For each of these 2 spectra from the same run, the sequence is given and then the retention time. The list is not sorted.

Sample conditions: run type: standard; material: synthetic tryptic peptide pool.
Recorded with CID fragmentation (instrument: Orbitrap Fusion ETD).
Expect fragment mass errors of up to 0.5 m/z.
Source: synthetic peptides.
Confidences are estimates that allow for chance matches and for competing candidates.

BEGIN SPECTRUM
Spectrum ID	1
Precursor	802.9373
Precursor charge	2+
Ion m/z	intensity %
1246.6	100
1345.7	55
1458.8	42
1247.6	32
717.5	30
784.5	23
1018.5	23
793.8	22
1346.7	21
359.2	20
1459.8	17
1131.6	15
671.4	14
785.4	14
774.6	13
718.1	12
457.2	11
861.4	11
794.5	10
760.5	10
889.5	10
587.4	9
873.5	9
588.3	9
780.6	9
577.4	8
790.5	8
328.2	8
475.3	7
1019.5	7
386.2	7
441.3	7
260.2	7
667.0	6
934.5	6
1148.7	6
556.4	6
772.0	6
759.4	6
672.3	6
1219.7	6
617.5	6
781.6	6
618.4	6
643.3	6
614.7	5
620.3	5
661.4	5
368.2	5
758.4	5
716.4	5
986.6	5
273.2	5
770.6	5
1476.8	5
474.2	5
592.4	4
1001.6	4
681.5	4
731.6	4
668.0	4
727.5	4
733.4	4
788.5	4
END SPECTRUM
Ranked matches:
#1 (+42.01)-ETLAFREELDVLK (fairly confident)
Assigned peaks: b10 (1246.6); b11 (1345.7); b12 (1458.8); b10 M+1 (1247.6); y12^2 (717.5); b8 (1018.5); precursor-H2O^2 (793.8); b11 M+1 (1346.7); y3 (359.2); b12 M+1 (1459.8); b9 (1131.6); b4 (457.2); b6 (760.5); b7 (889.5); y5 (587.4); b8 M+1 (1019.5); b3 (386.2); y2 (260.2); y11^2 (667.0); y9 (1148.7); y10 (1219.7); b3-H2O (368.2); y6 (716.4); b2 (273.2); y4 (474.2); y8 (1001.6)
RT (min): 51.0

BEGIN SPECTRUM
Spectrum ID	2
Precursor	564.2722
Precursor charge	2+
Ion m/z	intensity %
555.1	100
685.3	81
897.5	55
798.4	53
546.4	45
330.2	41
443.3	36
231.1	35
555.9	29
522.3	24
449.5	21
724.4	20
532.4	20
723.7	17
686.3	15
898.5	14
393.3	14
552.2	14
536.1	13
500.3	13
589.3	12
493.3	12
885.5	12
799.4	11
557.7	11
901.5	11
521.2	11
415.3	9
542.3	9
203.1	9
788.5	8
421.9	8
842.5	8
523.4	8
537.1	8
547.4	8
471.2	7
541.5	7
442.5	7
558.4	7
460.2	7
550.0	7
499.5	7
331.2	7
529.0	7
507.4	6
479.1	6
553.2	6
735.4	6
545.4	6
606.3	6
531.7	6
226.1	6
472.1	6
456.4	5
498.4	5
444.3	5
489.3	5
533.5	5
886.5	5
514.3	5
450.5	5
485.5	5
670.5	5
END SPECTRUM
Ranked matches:
#1 TEVIYEAM(+15.99)R (fairly confident)
Assigned peaks: precursor-H2O^2 (555.1); y5 (685.3); y7 (897.5); y6 (798.4); b3 (330.2); b4 (443.3); b2 (231.1); y4 (522.3); y7^2 (449.5); y5 M+1 (686.3); y7 M+1 (898.5); y3 (393.3); y6 M+1 (799.4); a4 (415.3); a2 (203.1); b7-H2O (788.5); y4 M+1 (523.4); b6 (735.4); b5 (606.3); b4 M+1 (444.3)
RT (min): 25.6